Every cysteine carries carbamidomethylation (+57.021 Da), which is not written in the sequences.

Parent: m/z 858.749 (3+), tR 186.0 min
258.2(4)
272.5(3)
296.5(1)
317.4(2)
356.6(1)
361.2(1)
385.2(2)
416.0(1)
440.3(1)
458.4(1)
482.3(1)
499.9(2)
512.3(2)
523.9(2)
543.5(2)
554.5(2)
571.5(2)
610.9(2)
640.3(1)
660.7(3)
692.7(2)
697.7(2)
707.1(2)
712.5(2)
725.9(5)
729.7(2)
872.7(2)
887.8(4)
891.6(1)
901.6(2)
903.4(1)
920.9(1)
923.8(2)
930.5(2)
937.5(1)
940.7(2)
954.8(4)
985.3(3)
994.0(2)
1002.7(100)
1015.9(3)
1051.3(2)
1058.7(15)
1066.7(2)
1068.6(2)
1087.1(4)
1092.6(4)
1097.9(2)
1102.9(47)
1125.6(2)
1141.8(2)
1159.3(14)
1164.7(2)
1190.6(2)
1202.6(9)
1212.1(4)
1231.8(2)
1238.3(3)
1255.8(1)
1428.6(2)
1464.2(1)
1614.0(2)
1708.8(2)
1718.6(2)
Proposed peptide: no peptide assigned
Observed mass: 2573.225 Da

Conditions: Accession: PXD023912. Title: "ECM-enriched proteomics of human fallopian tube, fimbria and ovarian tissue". The sample originates from Homo sapiens. Recorded for this sample: material: fallopian tube (proximal); clinical group: healthy; extract: ECM-enriched fraction. Protein cleavage by trypsin. Recorded on Q Exactive. The fragment scans are low resolution (about ±0.5 m/z).